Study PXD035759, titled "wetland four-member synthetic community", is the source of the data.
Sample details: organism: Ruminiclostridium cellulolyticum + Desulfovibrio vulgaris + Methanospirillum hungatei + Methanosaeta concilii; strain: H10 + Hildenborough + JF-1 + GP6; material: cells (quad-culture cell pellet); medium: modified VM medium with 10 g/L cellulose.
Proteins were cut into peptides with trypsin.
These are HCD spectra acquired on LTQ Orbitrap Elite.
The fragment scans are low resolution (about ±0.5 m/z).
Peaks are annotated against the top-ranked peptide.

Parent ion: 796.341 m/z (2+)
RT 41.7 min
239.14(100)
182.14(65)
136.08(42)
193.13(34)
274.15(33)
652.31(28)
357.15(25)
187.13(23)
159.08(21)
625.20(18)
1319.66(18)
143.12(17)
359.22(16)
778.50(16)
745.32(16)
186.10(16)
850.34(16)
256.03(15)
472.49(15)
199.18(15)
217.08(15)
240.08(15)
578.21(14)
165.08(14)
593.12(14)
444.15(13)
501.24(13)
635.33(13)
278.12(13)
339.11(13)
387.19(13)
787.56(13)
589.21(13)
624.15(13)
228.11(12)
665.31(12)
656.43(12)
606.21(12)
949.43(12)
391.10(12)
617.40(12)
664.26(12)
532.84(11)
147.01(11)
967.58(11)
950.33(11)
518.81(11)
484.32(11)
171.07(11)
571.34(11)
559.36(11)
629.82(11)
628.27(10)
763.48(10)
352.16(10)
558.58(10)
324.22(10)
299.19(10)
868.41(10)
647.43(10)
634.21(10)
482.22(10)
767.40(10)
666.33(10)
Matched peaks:
136.08 immonium Y
159.08 a2
182.14 y1
187.13 b2
239.14 y2
274.15 b3
352.16 y3
357.15 b4-H2O
625.20 y6
634.21 b6-H2O
635.33 b6-NH3
652.31 b6
767.40 b7
787.56 parent-H2O++
850.34 b8-H2O
868.41 b8
949.43 b9-H2O
967.58 b9
Top candidate: DASTNYDTVSEGLGY
Certainty: 99%
PTMs: none; Chemical formula: C67H98N16O29; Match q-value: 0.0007; Protein: Endoglucanase C (celCCC, P37699); Residues: 89-103; Species: Ruminiclostridium cellulolyticum; Observed mass: 1590.667 Da